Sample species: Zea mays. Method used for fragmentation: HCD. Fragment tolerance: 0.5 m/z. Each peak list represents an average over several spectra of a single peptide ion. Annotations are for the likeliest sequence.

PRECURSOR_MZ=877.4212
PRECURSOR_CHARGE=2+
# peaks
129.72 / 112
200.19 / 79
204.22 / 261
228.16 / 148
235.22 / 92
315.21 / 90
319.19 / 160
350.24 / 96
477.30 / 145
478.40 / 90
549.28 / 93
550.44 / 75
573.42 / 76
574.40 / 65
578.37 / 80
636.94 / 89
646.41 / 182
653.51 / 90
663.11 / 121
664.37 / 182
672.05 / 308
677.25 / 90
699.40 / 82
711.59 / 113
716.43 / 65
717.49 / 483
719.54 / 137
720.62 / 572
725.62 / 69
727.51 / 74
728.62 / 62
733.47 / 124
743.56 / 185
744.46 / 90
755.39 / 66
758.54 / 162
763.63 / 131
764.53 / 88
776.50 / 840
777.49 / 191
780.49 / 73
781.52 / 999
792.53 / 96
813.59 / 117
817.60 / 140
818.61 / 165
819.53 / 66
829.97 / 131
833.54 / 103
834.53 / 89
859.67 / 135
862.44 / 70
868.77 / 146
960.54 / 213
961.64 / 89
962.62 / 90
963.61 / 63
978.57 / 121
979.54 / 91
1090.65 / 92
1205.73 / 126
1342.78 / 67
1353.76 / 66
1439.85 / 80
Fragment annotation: 204.22 [y2] | 319.19 [y3] | 477.30 [y5] | 578.37 [y6] | 776.50 [y8] | 962.62 [y10] | 1090.65 [y11] | 1205.73 [y12] | 1342.78 [y13] | 672.05 [y13++] | 1439.85 [y14] | 720.62 [y14++] | 228.16 [b2] | 315.21 [b3] | 549.28 [b5] | 664.37 [b6] | 792.53 [b7] | 978.57 [b9] | 711.59 [y14-H2O++] | 646.41 [b6-H2O] | 862.44 [b8-NH3] | 960.54 [b9-H2O] | 200.19 [a2] | 868.77 [p-H2O++] | 777.49 [y8 13C] | 961.64 [b9-H2O 13C] | 963.61 [y10 13C] | 979.54 [b9 13C]
Match: NLSPHDQSVPTTGTN(deam)GK
Probability: 99%
Modifications: deamidation on N15
Elemental formula: C72H116N22O29
Calculated mass: 1752.8279 Da
Residues the ladder does not order: N1-L2, S8-V9, P10-T11, G13-T14, G16-K17